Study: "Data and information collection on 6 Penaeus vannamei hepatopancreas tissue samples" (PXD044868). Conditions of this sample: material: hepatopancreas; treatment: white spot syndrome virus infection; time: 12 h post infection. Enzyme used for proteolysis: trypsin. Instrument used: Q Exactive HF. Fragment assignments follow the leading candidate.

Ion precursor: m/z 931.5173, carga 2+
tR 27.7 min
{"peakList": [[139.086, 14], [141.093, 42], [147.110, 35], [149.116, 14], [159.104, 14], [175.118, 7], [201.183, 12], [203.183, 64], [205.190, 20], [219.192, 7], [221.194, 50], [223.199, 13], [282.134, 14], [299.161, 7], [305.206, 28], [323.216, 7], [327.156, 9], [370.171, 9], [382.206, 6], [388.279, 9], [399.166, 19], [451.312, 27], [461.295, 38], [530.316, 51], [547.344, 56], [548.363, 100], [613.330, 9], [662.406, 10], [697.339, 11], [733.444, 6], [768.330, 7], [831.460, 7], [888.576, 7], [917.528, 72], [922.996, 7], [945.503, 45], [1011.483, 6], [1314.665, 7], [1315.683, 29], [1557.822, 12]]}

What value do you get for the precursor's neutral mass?
Subtract 1.00728 from the m/z and multiply the result by 2: 1861.020 Da.

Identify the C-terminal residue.
K, lysine.

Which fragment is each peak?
[(451.312, "y1"), (548.363, "y2"), (662.406, "y3"), (733.444, "y4"), (917.528, "y6"), (1315.683, "y9"), (547.344, "b2"), (945.503, "b5"), (1314.665, "b9"), (530.316, "b2-NH3"), (922.996, "prec-NH3 2+"), (370.171, "int PSAN"), (399.166, "int PWD"), (831.460, "int K(+304.21)PWD")]

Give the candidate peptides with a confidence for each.
NK(+304.21)PWDPSANPK(+304.21) [99%]

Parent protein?
Putative arylsulfatase B (C7M84_019351, A0A3R7LZ14), residues 520 to 530.

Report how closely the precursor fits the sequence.
The deviation from the calculated m/z of 931.5227 is -5.7 ppm.